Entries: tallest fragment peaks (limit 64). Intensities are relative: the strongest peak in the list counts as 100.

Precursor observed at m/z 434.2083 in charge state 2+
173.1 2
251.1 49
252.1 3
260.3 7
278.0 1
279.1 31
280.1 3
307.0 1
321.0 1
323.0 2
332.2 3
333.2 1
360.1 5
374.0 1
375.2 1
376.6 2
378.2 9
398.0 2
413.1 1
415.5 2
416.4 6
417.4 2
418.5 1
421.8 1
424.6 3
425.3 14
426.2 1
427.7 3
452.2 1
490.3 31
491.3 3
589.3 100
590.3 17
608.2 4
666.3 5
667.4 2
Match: DYVDDLK
Match confidence: very high
Monoisotopic mass: 866.4022 Da
Mass error: -0.1 ppm
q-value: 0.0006
Protein match: Precursor of the S-layer proteins (slpA, Q183M8)
Location: 371-377
Observed mass: 866.402 Da
Order not fixed by the main ion series: L6-K7
Assignments:
173.1 2 n/a
251.1 49 a2
252.1 3 n/a
260.3 7 y2
278.0 1 n/a
279.1 31 b2
280.1 3 n/a
307.0 1 n/a
321.0 1 n/a
323.0 2 n/a
332.2 3 n/a
333.2 1 n/a
360.1 5 b3-H2O
374.0 1 n/a
375.2 1 y3
376.6 2 y6^2+
378.2 9 b3
398.0 2 n/a
413.1 1 n/a
415.5 2 n/a
416.4 6 n/a
417.4 2 n/a
418.5 1 n/a
421.8 1 n/a
424.6 3 n/a
425.3 14 p-H2O^2+
426.2 1 n/a
427.7 3 n/a
452.2 1 n/a
490.3 31 y4
491.3 3 y4 M+1
589.3 100 y5
590.3 17 y5 M+1
608.2 4 b5
666.3 5 n/a
667.4 2 n/a

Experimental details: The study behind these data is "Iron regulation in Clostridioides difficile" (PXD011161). Biological source: Clostridioides difficile 050-P50-2011. Sample conditions: material: cells (cytoplasmic proteome); genotype: wild type; treatment: high iron; dose: 15 µM iron; time: exponential growth phase; medium: Clostridium difficile minimal medium (CDMM). Protease: trypsin. MS instrument: LTQ Orbitrap Elite | fragmentation: CID. The fragment scans are low resolution (about ±0.5 m/z).